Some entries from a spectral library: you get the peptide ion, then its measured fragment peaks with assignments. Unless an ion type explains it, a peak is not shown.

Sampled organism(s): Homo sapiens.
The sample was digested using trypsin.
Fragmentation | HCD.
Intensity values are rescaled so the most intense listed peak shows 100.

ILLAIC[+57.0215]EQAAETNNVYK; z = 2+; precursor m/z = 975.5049
133.043 9 imm C(cam)
136.075 9 imm Y
147.113 15 y1
157.133 12 LA-CO internal
185.128 14 LA internal
199.180 51 a2
227.175 100 b2
274.121 10 IC[+57.0215] internal
290.080 9 C[+57.0215]E internal
298.212 58 LLA internal
310.176 27 y2
340.259 71 b3
345.158 9 AIC[+57.0215] internal
383.302 17 a4
411.296 54 b4
418.139 19 C[+57.0215]EQ internal
429.206 9 TNNV internal
489.174 12 C[+57.0215]EQA internal
637.331 14 y5
738.376 23 y6
867.418 18 y7
938.458 26 y8
1009.492 27 y9
1120.526 11 y10-NH3
1137.552 24 y10
1266.598 23 y11
1426.625 59 y12
1539.708 20 y13
1610.737 21 y14
Estimated probability: 99%